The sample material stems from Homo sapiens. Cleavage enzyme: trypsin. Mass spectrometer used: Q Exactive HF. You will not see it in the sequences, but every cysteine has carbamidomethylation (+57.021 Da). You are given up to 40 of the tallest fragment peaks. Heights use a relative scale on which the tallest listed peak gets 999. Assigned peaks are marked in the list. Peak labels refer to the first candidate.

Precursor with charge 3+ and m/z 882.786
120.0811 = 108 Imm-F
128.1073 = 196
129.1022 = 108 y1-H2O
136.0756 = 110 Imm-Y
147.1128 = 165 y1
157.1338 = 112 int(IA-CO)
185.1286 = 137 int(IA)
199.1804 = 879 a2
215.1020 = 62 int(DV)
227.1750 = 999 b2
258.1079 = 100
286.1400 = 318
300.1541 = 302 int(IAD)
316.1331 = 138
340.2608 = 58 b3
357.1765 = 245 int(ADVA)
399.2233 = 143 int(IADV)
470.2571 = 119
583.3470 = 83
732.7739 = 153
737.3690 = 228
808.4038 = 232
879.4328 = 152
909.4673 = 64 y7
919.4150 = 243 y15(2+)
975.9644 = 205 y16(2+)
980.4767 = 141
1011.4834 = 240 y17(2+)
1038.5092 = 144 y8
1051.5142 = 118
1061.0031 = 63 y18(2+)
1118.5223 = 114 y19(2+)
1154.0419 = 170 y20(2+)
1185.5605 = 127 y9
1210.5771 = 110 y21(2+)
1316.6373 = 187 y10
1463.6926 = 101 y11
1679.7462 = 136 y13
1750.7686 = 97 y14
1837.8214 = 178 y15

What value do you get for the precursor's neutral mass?
In daltons, 2645.336, from (m/z − 1.00728) × 3.

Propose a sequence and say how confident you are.
LLIADVAISASEFMFEETRNYVK (confidence 99%)